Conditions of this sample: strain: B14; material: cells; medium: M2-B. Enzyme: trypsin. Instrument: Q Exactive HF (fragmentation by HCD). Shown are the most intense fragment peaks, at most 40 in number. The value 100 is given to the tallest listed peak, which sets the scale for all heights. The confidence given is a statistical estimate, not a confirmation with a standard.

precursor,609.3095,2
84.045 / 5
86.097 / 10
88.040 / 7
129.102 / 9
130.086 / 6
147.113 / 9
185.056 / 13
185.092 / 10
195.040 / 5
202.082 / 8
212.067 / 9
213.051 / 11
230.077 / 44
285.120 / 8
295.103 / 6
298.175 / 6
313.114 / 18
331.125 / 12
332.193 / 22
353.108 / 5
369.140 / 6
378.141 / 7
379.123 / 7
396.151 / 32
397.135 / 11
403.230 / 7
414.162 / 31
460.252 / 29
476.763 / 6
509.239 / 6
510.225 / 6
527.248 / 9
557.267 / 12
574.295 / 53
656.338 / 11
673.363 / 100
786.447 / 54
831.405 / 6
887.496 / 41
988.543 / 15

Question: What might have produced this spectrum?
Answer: DNTTIVNGAGQK
Match confidence: secure, 99%

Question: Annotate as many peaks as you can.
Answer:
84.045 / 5 immonium Q-NH3
86.097 / 10 immonium L/I
88.040 / 7 a1
129.102 / 9 y1-H2O
130.086 / 6 y1-NH3
147.113 / 9 y1
185.056 / 13 n/a
185.092 / 10 n/a
195.040 / 5 n/a
202.082 / 8 a2
212.067 / 9 b2-H2O
213.051 / 11 b2-NH3
230.077 / 44 b2
285.120 / 8 n/a
295.103 / 6 n/a
298.175 / 6 n/a
313.114 / 18 b3-H2O
331.125 / 12 b3
332.193 / 22 y3
353.108 / 5 n/a
369.140 / 6 n/a
378.141 / 7 n/a
379.123 / 7 n/a
396.151 / 32 n/a
397.135 / 11 n/a
403.230 / 7 y4
414.162 / 31 b4-H2O
460.252 / 29 y5
476.763 / 6 n/a
509.239 / 6 n/a
510.225 / 6 n/a
527.248 / 9 b5-H2O
557.267 / 12 y6-NH3
574.295 / 53 y6
656.338 / 11 y7-NH3
673.363 / 100 y7
786.447 / 54 y8
831.405 / 6 n/a
887.496 / 41 y9
988.543 / 15 y10